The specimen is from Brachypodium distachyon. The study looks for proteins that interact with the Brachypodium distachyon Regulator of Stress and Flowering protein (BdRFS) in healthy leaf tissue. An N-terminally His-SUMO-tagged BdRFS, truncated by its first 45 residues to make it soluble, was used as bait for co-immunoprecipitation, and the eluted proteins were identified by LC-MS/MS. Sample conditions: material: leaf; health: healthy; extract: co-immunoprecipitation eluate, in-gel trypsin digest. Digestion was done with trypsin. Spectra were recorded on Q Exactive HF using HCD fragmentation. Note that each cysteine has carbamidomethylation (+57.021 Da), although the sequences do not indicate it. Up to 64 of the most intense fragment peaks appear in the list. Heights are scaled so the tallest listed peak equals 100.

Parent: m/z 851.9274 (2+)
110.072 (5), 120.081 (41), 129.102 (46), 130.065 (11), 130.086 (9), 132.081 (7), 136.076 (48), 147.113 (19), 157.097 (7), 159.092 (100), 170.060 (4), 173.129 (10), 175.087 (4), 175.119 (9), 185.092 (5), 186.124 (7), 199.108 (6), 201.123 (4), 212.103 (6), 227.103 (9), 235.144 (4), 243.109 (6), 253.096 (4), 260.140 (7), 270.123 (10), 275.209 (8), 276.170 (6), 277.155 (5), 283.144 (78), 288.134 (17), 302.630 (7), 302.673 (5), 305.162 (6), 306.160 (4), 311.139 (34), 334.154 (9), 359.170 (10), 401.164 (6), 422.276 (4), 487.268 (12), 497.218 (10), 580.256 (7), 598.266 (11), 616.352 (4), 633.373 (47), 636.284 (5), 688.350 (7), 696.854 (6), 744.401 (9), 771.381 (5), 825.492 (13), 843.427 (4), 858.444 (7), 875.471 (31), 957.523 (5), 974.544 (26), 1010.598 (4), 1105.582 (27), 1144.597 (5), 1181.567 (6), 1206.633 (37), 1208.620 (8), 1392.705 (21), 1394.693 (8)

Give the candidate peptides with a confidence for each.
YFWTMVNQPNFKK
Conf.: 99%

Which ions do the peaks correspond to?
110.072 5 ?
120.081 41 imm(F)
129.102 46 y1-H2O
130.065 11 ?
130.086 9 y1-NH3
132.081 7 ?
136.076 48 imm(Y)
147.113 19 y1
157.097 7 ?
159.092 100 imm(W)
170.060 4 ?
173.129 10 ?
175.087 4 ?
175.119 9 ?
185.092 5 ?
186.124 7 ?
199.108 6 ?
201.123 4 ?
212.103 6 int PN
227.103 9 ?
235.144 4 ?
243.109 6 int NQ
253.096 4 ?
260.140 7 int WT-CO
270.123 10 int WT-H2O
275.209 8 y2
276.170 6 int FK
277.155 5 ?
283.144 78 a2
288.134 17 int WT
302.630 7 ?
302.673 5 ?
305.162 6 ?
306.160 4 int FW-CO
311.139 34 b2
334.154 9 int FW
359.170 10 int PNF
401.164 6 ?
422.276 4 y3
487.268 12 int PNFK
497.218 10 b3
580.256 7 b4-H2O
598.266 11 b4
616.352 4 y5-NH3
633.373 47 y5
636.284 5 ?
688.350 7 y11-NH3 2+
696.854 6 y11 2+
744.401 9 y6-NH3
771.381 5 ?
825.492 13 ?
843.427 4 ?
858.444 7 y7-NH3
875.471 31 y7
957.523 5 y8-NH3
974.544 26 y8
1010.598 4 ?
1105.582 27 y9
1144.597 5 ?
1181.567 6 ?
1206.633 37 y10
1208.620 8 ?
1392.705 21 y11
1394.693 8 ?